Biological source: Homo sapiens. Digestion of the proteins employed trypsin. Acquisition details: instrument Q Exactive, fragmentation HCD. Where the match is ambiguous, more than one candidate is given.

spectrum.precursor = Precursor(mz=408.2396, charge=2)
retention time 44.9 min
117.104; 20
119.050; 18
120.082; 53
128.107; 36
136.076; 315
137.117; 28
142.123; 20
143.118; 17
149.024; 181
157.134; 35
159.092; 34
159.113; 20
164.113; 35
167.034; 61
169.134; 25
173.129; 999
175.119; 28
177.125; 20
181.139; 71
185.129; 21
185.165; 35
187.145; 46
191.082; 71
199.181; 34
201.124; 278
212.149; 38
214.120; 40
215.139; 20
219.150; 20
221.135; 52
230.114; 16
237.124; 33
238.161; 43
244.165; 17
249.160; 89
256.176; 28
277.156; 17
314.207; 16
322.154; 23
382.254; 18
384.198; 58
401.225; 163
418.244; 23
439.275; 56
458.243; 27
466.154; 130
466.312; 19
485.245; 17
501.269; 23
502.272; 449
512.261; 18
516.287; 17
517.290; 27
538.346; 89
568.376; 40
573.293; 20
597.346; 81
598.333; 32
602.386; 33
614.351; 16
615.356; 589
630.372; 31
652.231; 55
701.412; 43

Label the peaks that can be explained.
| m/z | ion |
|---|---|
| 181.139 | y(1) +R(+6) |
| 238.161 | y(2) +G |
| 401.225 | y(3) +Y |
| 502.272 | y(4) +T |
| 615.356 | y(5) +L |
| 201.124 | b(2) +SL |
| 314.207 | b(3) +L |
| 164.113 | y(1)-NH3 |
| 221.135 | y(2)-NH3 |
| 384.198 | y(3)-NH3 |
| 485.245 | y(4)-NH3 |
| 597.346 | y(5)-H2O |
| 598.333 | y(5)-NH3 |
| 173.129 | a(2) |
| 187.145 | int(LT-CO) |
| 215.139 | int(LT) |
| 136.076 | immonium Y |

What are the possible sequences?
- SLLTYGR(+6) - near certain

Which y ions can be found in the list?
y1, y2, y3, y4 and y5.